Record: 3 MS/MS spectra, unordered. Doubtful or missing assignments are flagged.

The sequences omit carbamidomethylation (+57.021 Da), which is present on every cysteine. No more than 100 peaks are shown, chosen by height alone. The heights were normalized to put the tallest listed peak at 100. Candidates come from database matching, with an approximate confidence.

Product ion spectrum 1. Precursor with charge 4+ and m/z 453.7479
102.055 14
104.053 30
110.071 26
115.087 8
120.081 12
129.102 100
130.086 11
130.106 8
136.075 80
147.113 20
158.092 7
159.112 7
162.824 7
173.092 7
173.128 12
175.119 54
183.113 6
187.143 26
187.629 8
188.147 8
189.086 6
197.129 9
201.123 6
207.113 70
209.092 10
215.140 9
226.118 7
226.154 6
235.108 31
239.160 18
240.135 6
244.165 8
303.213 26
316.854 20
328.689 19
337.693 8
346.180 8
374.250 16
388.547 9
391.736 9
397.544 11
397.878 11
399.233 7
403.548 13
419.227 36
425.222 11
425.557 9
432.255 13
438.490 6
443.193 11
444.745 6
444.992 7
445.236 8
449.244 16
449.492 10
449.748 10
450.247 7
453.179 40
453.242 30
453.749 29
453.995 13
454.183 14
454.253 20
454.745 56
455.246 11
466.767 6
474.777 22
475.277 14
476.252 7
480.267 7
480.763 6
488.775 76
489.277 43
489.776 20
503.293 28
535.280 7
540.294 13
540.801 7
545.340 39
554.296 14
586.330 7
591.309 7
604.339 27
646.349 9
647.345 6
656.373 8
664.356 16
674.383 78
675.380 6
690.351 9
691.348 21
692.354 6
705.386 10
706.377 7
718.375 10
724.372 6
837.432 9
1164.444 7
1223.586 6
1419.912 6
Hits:
- RLEINRGHMTTEAKR - 0.98
Measured neutral mass: 1810.962 Da | Order taken from the database: R1-E3, I4-R6, G7-H8
Peak assignments:
175.12: y1
303.21: y2
374.25: y3
187.63: y3^2
503.29: y4
604.34: y5
705.39: y6
399.23: b3
391.74: b6^2
488.78: b8^2
554.30: b9^2
403.55: b10^3
158.09: y1-NH3
586.33: y5-H2O
480.27: b8-NH3^2
449.24: p-H2O^4
449.49: p-NH3^4
453.75: p^4
102.06: imm(E)
104.05: imm(M)
110.07: imm(H)
454.00: p^4 isotope
489.28: b8^2 isotope
489.78: b8^2 2nd isotope

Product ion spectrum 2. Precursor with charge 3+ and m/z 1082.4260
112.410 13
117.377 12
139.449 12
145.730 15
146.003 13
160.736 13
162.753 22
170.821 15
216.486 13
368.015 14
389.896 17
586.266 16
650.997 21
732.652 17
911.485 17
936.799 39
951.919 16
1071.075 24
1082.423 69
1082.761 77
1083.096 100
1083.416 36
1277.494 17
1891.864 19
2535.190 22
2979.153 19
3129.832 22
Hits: unidentified
Measured neutral mass: 3244.256 Da

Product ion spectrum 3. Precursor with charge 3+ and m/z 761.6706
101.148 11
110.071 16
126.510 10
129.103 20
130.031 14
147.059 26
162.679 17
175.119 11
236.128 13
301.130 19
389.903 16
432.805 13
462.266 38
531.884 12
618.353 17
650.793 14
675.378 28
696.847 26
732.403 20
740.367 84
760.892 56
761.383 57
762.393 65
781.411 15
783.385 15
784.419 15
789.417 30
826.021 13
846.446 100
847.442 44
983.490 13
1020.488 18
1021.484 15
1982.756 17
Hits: not identified
Measured neutral mass: 2281.990 Da

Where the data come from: Sample: Homo sapiens. The study examines PRMT5, a symmetric arginine dimethyltransferase, and its interacting nuclear and mitochondrial proteins in human cells, and evaluates arginine methylation of these partners. Sample conditions: treatment: untreated. Cleavage enzyme: trypsin. Peptides were fragmented with HCD and the spectra were recorded on Orbitrap Exploris 240.